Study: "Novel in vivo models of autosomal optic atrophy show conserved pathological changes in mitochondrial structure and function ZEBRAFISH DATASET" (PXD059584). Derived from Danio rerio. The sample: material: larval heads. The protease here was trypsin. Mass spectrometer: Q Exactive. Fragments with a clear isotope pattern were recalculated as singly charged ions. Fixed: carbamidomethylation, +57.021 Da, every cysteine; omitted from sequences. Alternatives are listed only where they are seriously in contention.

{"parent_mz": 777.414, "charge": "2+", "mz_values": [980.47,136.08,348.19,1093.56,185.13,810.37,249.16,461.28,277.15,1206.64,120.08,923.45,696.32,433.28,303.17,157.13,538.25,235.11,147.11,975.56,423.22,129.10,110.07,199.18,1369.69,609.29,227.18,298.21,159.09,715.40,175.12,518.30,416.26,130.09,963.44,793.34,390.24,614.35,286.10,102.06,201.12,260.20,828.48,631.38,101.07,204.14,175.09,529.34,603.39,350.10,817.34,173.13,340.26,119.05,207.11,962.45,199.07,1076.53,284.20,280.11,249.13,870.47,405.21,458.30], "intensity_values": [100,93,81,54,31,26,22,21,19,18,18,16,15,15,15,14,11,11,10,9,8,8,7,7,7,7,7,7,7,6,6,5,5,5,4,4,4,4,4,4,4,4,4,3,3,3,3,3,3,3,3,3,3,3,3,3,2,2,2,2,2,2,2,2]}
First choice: IAYLLGLNSADM(diox)LK, probability 0.90
Mods: dioxidation on M12
Formula: C69H116N16O22S
Theoretical neutral mass: 1552.8171 Da
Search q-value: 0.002
Observed mass: 1552.813 Da
Interpreted peaks: 129.10 is y1-H2O | 130.09 is y1-NH3 | 136.08 is imm. Y | 147.11 is y1 | 157.13 is a2 | 185.13 is b2 | 199.18 is int. LL-CO | 207.11 is int. AY-CO | 227.18 is int. LL | 235.11 is int. AY | 249.16 is int. YL-CO | 260.20 is y2 | 277.15 is int. YL | 284.20 is int. LLG | 348.19 is b3 | 350.10 is int. ADM(diox) | 390.24 is int. YLL | 405.21 is y3-H2O | 423.22 is y3 | 433.28 is a4 | 461.28 is b4 | 538.25 is y4 | 609.29 is y5 | 631.38 is b6 | 696.32 is y6 | 793.34 is y7-NH3 | 810.37 is y7 | 923.45 is y8 | 963.44 is y9-NH3 | 980.47 is y9 | 1076.53 is y10-NH3 | 1093.56 is y10 | 1206.64 is y11 | 1369.69 is y12